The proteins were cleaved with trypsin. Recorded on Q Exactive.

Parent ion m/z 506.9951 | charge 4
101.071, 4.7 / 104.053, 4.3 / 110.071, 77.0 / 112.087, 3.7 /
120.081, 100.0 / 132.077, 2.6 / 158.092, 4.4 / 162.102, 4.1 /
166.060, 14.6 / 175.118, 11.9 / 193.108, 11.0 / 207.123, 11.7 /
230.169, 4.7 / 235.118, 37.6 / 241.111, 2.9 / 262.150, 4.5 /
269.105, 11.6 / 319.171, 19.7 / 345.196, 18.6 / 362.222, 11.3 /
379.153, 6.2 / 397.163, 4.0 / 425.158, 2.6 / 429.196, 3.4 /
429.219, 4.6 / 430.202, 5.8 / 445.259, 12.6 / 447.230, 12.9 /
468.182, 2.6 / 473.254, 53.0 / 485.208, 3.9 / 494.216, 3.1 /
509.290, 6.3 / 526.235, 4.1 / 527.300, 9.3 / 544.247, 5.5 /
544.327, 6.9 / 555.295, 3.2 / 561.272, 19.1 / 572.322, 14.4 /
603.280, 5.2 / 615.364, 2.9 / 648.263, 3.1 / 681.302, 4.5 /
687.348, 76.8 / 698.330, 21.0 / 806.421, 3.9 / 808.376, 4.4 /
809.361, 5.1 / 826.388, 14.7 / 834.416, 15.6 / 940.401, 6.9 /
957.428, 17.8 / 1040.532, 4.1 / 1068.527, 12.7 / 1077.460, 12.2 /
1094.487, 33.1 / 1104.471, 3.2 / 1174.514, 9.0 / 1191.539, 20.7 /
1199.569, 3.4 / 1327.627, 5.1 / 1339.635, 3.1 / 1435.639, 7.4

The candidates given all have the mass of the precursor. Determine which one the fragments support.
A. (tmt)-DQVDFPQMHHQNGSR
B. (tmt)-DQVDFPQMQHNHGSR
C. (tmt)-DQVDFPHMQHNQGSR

C
Ion matches (b and y): 14 for A, 11 for B and 18 for C.

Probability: 99%
Annotated peaks: imm Q (101.071), imm M (104.053), imm H (110.071), imm R-NH3 (112.087), imm F (120.081), y(1)-NH3 (158.092), y(1) (175.118), internal PH-CO (207.123), intact tag (230.169), internal PH (235.118), internal HM-CO (241.111), y(2) (262.150), internal HM (269.105), y(3) (319.171), b(1) (345.196), internal HMQ (397.163), y(4)-H2O (429.219), y(4)-NH3 (430.202), a(2) (445.259), y(4) (447.230), b(2) (473.254), internal PHMQ (494.216), y(5)-NH3 (544.247), a(3) (544.327), b(3)-NH3 (555.295), y(5) (561.272), b(3) (572.322), y(6)-NH3 (681.302), b(4) (687.348), y(6) (698.330), a(5) (806.421), y(7)-H2O (808.376), y(7)-NH3 (809.361), y(7) (826.388), b(5) (834.416), y(8)-NH3 (940.401), y(8) (957.428), a(7) (1040.532), b(7) (1068.527), y(9)-NH3 (1077.460), y(9) (1094.487), y(10)-NH3 (1174.514), y(10) (1191.539), b(8) (1199.569), b(9) (1327.627)